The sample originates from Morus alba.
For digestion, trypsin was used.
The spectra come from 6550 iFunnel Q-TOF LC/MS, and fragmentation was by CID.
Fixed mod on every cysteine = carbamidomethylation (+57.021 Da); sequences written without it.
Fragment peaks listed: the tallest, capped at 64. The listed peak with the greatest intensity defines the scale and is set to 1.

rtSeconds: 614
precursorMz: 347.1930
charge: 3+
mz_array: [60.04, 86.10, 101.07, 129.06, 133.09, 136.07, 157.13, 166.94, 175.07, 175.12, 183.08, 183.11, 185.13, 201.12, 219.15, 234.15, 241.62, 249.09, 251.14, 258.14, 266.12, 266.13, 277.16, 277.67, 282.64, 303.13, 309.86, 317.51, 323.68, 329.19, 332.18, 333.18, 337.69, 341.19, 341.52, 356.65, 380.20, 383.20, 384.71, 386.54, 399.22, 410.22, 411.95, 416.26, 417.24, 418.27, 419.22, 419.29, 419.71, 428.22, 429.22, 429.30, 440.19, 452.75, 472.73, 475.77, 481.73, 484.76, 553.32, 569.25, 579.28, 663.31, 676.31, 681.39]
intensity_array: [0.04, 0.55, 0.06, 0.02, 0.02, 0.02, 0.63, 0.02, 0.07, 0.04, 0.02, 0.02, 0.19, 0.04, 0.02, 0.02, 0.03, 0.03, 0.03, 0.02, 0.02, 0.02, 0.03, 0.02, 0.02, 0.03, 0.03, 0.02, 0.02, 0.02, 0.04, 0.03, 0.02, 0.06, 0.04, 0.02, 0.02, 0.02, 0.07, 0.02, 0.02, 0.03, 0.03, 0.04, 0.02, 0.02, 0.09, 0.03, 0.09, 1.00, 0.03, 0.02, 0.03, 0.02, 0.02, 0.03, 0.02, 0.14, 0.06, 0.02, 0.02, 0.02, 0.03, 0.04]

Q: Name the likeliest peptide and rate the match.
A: ALSSQHQIR
Est. probability: 99%

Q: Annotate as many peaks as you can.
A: 175.12 is y1, 416.26 is y3, 553.32 is y4, 277.16 is y4^2+, 681.39 is y5, 341.19 is y5^2+, 384.71 is y6^2+, 428.22 is y7^2+, 484.76 is y8^2+, 185.13 is b2, 419.22 is y7-18^2+, 419.71 is y7-17^2+, 475.77 is y8-18^2+, 157.13 is a2, 341.52 is precursor-17^3+, 175.07 is internal SS, 303.13 is internal SSQ, 440.19 is internal SSQH, 60.04 is imm(S), 86.10 is imm(L/I), 101.07 is imm(Q)

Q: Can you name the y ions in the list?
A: y1, y3, y4, y5, y6, y7 and y8.

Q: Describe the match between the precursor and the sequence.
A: Calculated m/z 347.1930 implies an error of +0.1 ppm.

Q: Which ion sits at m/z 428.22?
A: The ion y7^2+ gives the peak at m/z 428.22; it corresponds to the last 7 residues (SSQHQIR), charge 2+.